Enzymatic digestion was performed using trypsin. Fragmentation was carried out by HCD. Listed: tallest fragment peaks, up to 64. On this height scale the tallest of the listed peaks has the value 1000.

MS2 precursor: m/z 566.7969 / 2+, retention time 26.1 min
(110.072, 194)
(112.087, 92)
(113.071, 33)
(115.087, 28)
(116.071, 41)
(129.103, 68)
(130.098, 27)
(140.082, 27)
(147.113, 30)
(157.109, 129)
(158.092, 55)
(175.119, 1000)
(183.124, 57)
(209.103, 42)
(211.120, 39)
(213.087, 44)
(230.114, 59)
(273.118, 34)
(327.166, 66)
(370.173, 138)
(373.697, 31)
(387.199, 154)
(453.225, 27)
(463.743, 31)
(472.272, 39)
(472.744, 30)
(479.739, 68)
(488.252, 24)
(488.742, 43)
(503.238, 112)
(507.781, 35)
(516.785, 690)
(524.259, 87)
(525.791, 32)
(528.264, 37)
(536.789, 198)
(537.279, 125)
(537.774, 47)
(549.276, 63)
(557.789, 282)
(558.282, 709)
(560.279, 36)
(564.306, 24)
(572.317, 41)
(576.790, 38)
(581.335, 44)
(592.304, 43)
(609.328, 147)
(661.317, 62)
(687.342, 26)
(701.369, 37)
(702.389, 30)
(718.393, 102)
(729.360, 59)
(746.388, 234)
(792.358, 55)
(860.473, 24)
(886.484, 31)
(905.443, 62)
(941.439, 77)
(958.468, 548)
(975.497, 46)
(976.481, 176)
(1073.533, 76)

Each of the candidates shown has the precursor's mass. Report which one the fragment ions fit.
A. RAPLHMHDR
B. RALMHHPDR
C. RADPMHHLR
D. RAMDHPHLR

Answer: B

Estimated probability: 0.99
Marked peaks: 110.072 immonium H; 112.087 immonium R-NH3; 157.109 y1-H2O; 158.092 y1-NH3; 175.119 y1; 211.120 b2-NH3; 213.087 internal-PD; 273.118 y2-NH3; 370.173 y3-NH3; 373.697 b6++; 387.199 y3; 453.225 y7++; 472.272 b4; 479.739 b8++; 488.742 y8++; 524.259 y4; 557.789 p-H2O++; 558.282 p-NH3++; 581.335 a5; 592.304 b5-NH3; 609.328 b5; 661.317 y5; 718.393 a6; 729.360 b6-NH3; 746.388 b6; 792.358 y6; 905.443 y7; 941.439 b8-NH3; 958.468 b8; 976.481 y8